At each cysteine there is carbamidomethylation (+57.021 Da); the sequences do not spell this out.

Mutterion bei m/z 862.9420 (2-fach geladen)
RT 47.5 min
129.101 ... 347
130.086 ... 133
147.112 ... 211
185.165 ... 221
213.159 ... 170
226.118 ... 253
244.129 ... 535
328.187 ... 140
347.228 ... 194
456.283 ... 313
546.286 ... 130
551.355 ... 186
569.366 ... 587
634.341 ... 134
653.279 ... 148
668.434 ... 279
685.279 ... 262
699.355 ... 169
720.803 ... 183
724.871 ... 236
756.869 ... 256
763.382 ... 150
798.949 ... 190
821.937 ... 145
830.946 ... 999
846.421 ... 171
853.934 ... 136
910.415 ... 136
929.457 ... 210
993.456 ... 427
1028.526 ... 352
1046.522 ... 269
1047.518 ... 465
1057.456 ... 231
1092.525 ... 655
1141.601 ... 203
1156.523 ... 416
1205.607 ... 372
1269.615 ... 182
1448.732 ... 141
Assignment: LVDKIVM[+15.9949]M[+15.9949]EATDTVK
Match confidence: very high, 99%
Mass error: -2.4 ppm
Share of listed intensity explained: 69%
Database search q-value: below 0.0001
Protein's organism: Toxoplasma gondii
Precursor neutral mass: 1723.869 Da
Peak identities: 147.11: y1; 347.23: y3; 634.34: y6; 763.38: y7; 910.42: y8; 1057.46: y9; 1156.52: y10; 1269.62: y11; 699.36: y12^2; 756.87: y13^2; 213.16: b2; 328.19: b3; 456.28: b4; 569.37: b5; 668.43: b6; 129.10: y1-H2O; 130.09: y1-NH3; 846.42: y8-CH4SO; 993.46: y9-CH4SO; 1092.53: y10-CH4SO; 1205.61: y11-CH4SO; 1448.73: y13-CH4SO; 724.87: y13-CH4SO^2; 551.36: b5-H2O; 185.17: a2; 830.95: prec-CH4SO^2; 853.93: prec-H2O^2

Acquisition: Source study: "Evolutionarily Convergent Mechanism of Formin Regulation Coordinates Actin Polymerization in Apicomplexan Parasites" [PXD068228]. The sample was obtained from Toxoplasma gondii ME49. Recorded for this sample: strain: ME49; extract: in-gel tryptic digest. The peptides come from proteins digested with trypsin. Instrument: Orbitrap Eclipse.